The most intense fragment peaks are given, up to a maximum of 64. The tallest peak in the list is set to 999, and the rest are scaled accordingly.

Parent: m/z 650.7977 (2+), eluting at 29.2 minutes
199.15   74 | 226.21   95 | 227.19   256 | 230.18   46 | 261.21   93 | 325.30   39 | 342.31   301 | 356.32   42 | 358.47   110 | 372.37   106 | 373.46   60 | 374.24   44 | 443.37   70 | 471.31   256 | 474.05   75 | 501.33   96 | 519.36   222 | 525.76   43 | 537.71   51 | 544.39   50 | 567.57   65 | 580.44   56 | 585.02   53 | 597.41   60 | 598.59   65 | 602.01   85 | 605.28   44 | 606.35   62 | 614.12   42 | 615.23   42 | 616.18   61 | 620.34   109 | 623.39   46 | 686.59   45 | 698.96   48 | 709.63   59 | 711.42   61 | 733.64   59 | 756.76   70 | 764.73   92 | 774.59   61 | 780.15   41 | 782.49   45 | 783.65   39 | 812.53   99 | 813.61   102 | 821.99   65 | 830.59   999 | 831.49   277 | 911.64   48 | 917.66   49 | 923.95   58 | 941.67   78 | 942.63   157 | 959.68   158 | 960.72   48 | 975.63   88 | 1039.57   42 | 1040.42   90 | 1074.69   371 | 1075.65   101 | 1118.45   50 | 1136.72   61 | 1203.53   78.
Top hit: PEDEPTIEENK
Assignment confidence: firm, 99%
Modified residues: none
Calculated monoisotopic mass: 1299.5830 Da
Precursor mass error: -1.7 ppm
Bond coverage: 8 of 10
Peptide ends: one end was not made by the enzyme
Residues whose order the peaks leave open: T6-I7, N10-K11
Annotated peaks:
a2 199.15
b2 227.19
y2 261.21
b3 342.31
y6-H2O^2 358.47
y3-H2O 372.37
a4 443.37
b4 471.31
y4-H2O 501.33
y4 519.36
y6 733.64
b7 782.49
y7-H2O 812.53
y7-NH3 813.61
y7 830.59
y7+i 831.49
b8 911.64
y8-H2O 941.67
y8-NH3 942.63
y8 959.68
y8+i 960.72
b9 1040.42
y9 1074.69
y9+i 1075.65
b10-H2O 1136.72
y10 1203.53

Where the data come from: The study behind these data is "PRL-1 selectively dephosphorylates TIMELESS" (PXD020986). organism=Drosophila melanogaster. Conditions of this sample: strain: S2; material: cells, immunoprecipitated gel band. Enzymatic digestion was performed using trypsin. Fragment spectra were generated by CID and measured on LTQ Orbitrap Elite. MS2 resolution: low (0.5 m/z tolerance).